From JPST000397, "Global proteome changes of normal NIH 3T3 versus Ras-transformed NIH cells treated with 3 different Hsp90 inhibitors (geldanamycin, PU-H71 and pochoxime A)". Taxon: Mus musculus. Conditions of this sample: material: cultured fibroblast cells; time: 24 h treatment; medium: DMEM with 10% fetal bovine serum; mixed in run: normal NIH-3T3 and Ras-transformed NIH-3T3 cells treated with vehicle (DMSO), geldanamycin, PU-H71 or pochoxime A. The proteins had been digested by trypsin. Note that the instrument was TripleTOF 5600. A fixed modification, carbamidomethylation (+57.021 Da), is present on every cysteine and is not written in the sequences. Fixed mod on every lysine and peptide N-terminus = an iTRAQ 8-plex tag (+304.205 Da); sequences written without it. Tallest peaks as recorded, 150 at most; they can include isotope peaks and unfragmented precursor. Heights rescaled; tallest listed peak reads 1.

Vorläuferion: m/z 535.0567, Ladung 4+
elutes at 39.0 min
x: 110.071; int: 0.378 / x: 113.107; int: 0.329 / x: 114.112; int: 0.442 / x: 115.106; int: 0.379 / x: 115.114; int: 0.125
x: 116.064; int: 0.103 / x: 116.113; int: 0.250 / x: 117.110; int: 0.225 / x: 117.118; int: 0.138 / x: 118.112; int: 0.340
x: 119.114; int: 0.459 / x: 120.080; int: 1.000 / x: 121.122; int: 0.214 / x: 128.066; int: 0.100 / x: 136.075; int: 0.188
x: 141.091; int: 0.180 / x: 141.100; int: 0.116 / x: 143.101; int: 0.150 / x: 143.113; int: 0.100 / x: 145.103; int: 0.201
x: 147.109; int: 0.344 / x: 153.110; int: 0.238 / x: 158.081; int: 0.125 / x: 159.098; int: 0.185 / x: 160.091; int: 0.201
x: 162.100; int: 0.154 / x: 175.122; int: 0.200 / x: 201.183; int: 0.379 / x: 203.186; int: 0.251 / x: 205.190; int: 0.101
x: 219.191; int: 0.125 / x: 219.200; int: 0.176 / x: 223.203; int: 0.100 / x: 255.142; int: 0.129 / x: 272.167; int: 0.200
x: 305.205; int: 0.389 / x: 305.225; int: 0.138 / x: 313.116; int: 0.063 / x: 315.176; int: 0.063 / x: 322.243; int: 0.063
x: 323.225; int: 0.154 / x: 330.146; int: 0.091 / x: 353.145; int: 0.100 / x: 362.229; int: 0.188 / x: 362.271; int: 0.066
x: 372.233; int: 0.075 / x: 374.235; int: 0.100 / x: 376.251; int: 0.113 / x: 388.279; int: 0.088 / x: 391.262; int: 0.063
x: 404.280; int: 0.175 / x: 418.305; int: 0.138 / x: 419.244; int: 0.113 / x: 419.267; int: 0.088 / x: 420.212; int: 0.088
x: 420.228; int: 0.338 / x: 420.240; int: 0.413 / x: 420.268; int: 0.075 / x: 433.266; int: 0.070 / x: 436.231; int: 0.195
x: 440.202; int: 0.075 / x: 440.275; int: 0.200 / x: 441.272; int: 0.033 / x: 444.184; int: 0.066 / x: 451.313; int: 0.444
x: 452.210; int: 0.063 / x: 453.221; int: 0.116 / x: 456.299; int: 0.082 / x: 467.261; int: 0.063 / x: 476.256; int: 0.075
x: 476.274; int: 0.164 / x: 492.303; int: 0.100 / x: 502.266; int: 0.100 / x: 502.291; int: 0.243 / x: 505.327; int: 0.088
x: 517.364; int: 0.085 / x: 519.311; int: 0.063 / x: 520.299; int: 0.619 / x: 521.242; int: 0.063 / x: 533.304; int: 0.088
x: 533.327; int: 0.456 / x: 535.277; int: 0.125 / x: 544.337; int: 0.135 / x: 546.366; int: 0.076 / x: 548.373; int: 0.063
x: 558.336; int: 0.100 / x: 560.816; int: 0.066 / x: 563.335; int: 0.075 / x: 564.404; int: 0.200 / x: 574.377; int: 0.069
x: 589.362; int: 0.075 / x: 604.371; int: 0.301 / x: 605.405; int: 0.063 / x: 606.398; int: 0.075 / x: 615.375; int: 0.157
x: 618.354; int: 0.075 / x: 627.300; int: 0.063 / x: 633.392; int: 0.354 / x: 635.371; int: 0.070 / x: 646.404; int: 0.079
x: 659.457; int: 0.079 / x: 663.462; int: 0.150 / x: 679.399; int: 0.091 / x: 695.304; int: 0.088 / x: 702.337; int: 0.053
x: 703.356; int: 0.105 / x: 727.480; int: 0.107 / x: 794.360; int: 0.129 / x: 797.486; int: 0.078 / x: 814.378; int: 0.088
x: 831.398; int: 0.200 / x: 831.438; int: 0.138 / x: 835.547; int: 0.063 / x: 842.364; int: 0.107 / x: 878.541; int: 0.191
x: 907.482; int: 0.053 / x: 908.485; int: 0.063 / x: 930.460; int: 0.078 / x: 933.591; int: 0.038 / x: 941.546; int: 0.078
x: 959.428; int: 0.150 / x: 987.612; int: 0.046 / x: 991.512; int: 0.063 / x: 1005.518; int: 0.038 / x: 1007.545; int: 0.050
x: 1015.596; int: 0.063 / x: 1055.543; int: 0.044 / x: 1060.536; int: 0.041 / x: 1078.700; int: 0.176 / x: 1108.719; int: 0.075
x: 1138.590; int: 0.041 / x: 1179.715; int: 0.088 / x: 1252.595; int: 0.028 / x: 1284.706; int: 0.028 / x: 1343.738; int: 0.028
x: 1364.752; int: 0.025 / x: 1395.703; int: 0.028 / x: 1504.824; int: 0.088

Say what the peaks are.
175.122 y1+ +R, 272.167 y2+ +P, 703.356 y6+, 831.398 y7+ +Q, 930.460 y8+ +V, 420.240 b1+ +D, 533.327 b2+ +I, 646.404 b3+ +L, 1078.700 b4+ +K, 604.371 b5++ +E, 255.142 y2-NH3+, 814.378 y7-NH3+, 505.327 a2+, 113.107 reporter, 114.112 reporter, 115.106 reporter, 115.114 reporter, 116.113 reporter, 117.110 reporter, 117.118 reporter, 118.112 reporter, 119.114 reporter, 121.122 reporter

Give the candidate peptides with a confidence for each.
1) DILKEVQSNMVPR (99%)

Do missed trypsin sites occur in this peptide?
The number of missed sites is 1: after K4.

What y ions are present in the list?
y1, y2, y6, y7 and y8.

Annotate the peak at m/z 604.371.
The identity of the m/z 604.371 peak is b5++: the first 5 residues (DILKE), charge 2+.

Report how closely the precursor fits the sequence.
Using the theoretical m/z of 535.0619, one obtains an error of -9.8 ppm.